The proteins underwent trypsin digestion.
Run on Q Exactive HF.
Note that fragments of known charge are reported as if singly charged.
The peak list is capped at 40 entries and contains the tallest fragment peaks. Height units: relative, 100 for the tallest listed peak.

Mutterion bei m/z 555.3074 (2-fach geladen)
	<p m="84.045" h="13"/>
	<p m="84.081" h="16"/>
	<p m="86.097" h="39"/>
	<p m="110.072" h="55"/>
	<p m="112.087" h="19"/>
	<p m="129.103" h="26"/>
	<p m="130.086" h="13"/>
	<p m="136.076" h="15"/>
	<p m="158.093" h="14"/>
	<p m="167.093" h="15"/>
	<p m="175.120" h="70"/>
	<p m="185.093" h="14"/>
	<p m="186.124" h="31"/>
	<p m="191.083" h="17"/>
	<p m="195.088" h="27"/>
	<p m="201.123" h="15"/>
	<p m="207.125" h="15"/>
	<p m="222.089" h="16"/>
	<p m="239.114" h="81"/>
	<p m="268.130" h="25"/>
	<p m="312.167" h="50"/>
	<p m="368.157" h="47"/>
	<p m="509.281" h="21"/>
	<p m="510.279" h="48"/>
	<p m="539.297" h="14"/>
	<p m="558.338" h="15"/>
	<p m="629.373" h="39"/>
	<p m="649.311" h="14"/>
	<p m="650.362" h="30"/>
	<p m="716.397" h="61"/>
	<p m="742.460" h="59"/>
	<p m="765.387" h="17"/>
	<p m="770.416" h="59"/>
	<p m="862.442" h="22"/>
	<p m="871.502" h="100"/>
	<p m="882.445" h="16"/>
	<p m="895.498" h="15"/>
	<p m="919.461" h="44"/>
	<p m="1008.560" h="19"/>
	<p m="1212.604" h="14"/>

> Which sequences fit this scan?
THELAAVAAAR [confident, 99%]

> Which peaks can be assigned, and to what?
- y(9)+, 871.502
- b(2)+, 239.114
- y(1)+, 175.120
- y(8)+, 742.460
- Imm-H, 110.072
- b(3)+, 368.157
- Imm-L/I, 86.097
- y(7)+, 629.373
- y(10)+, 1008.560
- Imm-R-NH3, 112.087
- y(6)+, 558.338
- y(1)-NH3+, 158.093
- Imm-E-H2O, 84.045

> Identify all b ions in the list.
b2 and b3.

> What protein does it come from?
Nicotinate phosphoribosyltransferase (pncB1, A0ABY3Z7S7), residues 170 to 180.

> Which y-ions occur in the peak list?
y1, y6, y7, y8, y9 and y10.

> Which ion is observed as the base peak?
You are looking at y(9)+ at m/z 871.502, which corresponds to the last 9 residues (ELAAVAAAR), charge 1+.